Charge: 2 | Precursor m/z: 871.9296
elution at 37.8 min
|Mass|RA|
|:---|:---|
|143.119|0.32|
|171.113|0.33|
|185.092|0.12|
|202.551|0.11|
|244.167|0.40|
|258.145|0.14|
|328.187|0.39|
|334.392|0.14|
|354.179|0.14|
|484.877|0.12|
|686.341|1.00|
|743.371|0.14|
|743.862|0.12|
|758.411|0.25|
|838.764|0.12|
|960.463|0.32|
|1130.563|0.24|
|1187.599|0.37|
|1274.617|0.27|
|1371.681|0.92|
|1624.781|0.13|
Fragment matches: 244.167: y2 +PK, 758.411: y8, 960.463: y10 +SD, 1130.563: y12 +GL, 1187.599: y13 +G, 1274.617: y14 +S, 1371.681: y15 +P, 686.341: y15^2, 743.371: y16^2 +N, 171.113: b2 +AV, 258.145: b3 +S, 354.179: b4-18, 143.119: a2, 185.092: internal-PS
Candidate: AVSNPSGGLSDGSGLAEPK
Confidence in the match: 99%
Elemental formula: C72H119N21O29; Calculated mass: 1741.8483 Da; Mass error: -2.1 ppm; Cleavages seen: 9 of 18; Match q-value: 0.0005; Order not fixed by the main ion series: A1-V2, G8-L9, S10-D11, G12-E17, P18-K19

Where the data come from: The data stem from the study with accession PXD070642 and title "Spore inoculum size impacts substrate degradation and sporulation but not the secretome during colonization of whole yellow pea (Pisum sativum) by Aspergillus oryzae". Species listed for the study: Lathyrus oleraceus and Aspergillus oryzae RIB40. Experimental condition: material: aqueous extract of colonized pea; time: 7 days; medium: whole yellow pea (solid-state fermentation). Digestion was done with trypsin. Tandem mass spectra were obtained on Orbitrap Exploris 480.